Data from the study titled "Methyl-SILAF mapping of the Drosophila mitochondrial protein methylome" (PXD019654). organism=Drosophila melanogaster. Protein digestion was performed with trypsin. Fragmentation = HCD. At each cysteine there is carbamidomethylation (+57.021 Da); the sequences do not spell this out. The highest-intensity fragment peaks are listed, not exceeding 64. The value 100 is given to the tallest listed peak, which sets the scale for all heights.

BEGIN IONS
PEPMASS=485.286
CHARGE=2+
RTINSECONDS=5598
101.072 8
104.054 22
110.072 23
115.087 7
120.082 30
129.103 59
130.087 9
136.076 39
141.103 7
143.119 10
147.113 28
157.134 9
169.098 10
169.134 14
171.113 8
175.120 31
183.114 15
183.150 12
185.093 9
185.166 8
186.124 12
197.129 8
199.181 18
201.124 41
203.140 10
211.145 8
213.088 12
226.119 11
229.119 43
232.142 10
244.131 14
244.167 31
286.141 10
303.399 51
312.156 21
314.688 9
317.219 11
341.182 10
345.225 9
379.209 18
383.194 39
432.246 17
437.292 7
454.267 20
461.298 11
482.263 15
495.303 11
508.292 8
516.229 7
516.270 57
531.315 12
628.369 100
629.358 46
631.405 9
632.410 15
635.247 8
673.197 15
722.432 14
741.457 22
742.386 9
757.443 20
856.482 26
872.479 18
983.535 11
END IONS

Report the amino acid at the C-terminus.
That is lysine (K).

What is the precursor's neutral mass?
A neutral mass of 968.557 Da follows from (m/z − 1.00728) × 2.

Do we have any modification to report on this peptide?
No.

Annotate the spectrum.
y1 +K 147.113 | y3 +AV 317.219 | y4 +D 432.246 | y5 +V 531.315 | y6 +P 628.369 | y6^2+ 314.688 | y7 +L 741.457 | y8 +D 856.482 | b2 +LD 229.119 | y1-H2O 129.103 | y1-NH3 130.087 | a2 201.124 | int(VDA) 286.141 | int(PVD) 312.156 | int(PVDA) 383.194 | int(PVDAV) 482.263

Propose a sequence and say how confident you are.
#1 LDLPVDAVK: 99%

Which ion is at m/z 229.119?
The signal at m/z 229.119 corresponds to b2, namely the first 2 residues (LD), charge 1+.

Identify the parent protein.
NADH dehydrogenase [ubiquinone] 1 alpha subcomplex subunit 10, mitochondrial (ND-42, P91929), residues 235 to 243.

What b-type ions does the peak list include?
b2.